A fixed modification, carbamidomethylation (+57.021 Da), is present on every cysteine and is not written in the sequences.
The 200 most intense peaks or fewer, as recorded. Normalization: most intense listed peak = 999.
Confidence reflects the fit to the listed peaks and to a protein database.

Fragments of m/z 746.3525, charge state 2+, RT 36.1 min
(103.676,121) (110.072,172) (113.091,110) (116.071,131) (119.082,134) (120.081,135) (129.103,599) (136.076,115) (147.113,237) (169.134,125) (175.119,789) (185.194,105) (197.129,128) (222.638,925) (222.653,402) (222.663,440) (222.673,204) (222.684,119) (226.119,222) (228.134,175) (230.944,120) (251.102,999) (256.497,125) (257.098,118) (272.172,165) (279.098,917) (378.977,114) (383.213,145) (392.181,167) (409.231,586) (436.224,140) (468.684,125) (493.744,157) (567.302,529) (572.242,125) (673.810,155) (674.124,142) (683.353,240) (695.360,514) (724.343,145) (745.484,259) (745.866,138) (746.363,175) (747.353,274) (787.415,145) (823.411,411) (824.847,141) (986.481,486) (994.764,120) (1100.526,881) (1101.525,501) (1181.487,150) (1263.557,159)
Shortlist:
1) N[+0.9840]YINYQQGTPHR	0.99
Chemical formula: C65H94N20O21; Calculated monoisotopic mass: 1490.6902 Da; Bond coverage: 8 of 11; Protein: Latexin (LXN, Q9BS40); Location: 19-30; Organism: Homo sapiens; Precursor neutral mass: 1490.690 Da
Fragment ions: immonium H 110.072, immonium Y 136.076, y1 175.119, int. IN 228.134, a2 251.102, b2 279.098, b3 392.181, y3 409.231, y8++ 493.744, y5 567.302, y6 695.360, y7 823.411, y8 986.481, y9 1100.526, y9 isotope 1101.525

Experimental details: This one is from Homo sapiens. Recorded for this sample: material: bladder tissue; method: LC-MS/MS, Q Exactive HF. The spectra were recorded with HCD fragmentation.